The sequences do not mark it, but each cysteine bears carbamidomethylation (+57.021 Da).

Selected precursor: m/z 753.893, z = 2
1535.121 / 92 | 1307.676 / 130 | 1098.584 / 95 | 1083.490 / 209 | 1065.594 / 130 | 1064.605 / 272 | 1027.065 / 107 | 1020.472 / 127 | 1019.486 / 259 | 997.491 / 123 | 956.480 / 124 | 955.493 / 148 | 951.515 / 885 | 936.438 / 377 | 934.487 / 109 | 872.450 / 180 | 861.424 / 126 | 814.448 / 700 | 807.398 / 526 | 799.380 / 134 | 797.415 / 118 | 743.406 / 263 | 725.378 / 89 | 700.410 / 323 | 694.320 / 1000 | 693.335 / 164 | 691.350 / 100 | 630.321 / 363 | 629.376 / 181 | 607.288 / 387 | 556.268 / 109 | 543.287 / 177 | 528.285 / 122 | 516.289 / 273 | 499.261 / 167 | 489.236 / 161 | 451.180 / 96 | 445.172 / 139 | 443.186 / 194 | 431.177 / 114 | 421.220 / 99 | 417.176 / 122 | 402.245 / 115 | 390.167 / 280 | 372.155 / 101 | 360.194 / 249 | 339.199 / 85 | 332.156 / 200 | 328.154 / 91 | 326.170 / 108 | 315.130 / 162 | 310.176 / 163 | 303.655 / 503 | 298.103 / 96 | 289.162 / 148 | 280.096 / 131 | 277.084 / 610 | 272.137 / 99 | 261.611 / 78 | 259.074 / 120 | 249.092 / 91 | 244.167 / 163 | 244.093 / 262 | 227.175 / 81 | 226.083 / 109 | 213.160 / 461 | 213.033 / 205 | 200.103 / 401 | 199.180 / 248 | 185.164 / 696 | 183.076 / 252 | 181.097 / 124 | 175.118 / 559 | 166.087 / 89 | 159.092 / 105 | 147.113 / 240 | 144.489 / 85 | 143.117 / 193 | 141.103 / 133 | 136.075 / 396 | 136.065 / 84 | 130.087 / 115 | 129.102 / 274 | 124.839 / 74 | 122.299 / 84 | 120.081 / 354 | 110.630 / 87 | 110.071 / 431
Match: AQDQLHNALNLNR [confident, 99%]
Mods: none | Elemental formula: C62H103N23O21 | Share of listed intensity explained: 30% | Bonds covered: 11 of 12 | Species: Homo sapiens | Precursor neutral mass: 1505.771 Da | Order not shown by the fragments: A1-Q2
Assignments:
y1 175.118
y2 289.162
y3 402.245
y4 516.289
y5 629.376
y6 700.410
y7 814.448
y8 951.515
y9 1064.605
y11 1307.676
b2 200.103
b3 315.130
b4 443.186
b5 556.268
b6 693.335
y2-NH3 272.137
y4-NH3 499.261
y7-NH3 797.415
y8-NH3 934.487
b2-NH3 183.076
b3-NH3 298.103
H immonium 110.071

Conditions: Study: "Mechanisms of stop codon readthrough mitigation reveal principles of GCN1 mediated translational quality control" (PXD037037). The study's record names Caenorhabditis elegans and Homo sapiens. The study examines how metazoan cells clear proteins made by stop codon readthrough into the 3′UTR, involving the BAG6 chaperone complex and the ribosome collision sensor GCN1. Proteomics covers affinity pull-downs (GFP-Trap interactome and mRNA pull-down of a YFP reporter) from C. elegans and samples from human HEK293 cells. Protein cleavage by trypsin. Acquisition details: instrument Q Exactive HF, fragmentation HCD.